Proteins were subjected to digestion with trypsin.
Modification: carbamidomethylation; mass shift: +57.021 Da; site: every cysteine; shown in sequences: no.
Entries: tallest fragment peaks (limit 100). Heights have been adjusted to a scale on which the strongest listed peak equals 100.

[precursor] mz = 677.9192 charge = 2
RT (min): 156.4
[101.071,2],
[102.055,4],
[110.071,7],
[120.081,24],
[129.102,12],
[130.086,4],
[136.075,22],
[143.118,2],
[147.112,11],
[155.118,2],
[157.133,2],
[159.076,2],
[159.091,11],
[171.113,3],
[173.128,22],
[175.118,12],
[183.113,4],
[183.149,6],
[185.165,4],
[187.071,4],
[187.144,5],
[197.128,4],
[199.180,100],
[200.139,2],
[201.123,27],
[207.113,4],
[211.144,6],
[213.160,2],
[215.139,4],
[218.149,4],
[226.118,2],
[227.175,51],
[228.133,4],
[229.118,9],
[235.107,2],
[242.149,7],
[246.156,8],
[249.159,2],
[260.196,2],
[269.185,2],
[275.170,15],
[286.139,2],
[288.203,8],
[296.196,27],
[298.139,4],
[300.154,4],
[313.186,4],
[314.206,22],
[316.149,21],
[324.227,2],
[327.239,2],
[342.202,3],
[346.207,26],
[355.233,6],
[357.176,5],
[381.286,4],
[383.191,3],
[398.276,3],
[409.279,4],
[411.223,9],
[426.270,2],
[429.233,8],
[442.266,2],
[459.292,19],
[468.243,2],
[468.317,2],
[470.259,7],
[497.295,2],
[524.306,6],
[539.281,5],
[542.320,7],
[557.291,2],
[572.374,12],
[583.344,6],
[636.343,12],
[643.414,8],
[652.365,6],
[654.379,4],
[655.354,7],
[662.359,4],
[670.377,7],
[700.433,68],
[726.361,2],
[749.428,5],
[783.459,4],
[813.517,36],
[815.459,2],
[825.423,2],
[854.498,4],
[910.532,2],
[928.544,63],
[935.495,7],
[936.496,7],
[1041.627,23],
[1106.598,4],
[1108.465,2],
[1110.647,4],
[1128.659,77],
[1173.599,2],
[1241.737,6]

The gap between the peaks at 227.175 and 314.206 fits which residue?
The spacing comes out at 87.031. That corresponds to serine (S), residue mass 87.032.

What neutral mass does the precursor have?
1353.824 Da = 2 × (m/z − 1.00728).

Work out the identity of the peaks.
147.11 is y1, 218.15 is y2, 275.17 is y3, 346.21 is y4, 459.29 is y5, 572.37 is y6, 700.43 is y8, 813.52 is y9, 928.54 is y10, 1041.63 is y11, 1128.66 is y12, 1241.74 is y13, 227.18 is b2, 314.21 is b3, 542.32 is b5, 783.46 is b8, 129.10 is y1-H2O, 130.09 is y1-NH3, 200.14 is y2-H2O, 201.12 is y2-NH3, 442.27 is y5-NH3, 910.53 is y10-H2O, 1110.65 is y12-H2O, 296.20 is b3-H2O, 409.28 is b4-H2O, 524.31 is b5-H2O, 199.18 is a2, 143.12 is int GL-CO, 171.11 is int GL, 229.12 is int LD, 242.15 is int LAG, 298.14 is int SLD-H2O, 300.15 is int DLA, 313.19 is int LAGA, 316.15 is int SLD, 342.20 is int LDL, 355.23 is int LAGL, 357.18 is int DLAG, 429.23 is int LSLD

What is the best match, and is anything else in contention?
- LLSLDLAGLLAGAK, 95%

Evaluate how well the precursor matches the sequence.
Calculated m/z: 677.9189; error: +0.5 ppm.

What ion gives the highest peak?
Ion a2 is the peak at m/z 199.180: the first 2 residues (LL), charge 1+, minus CO.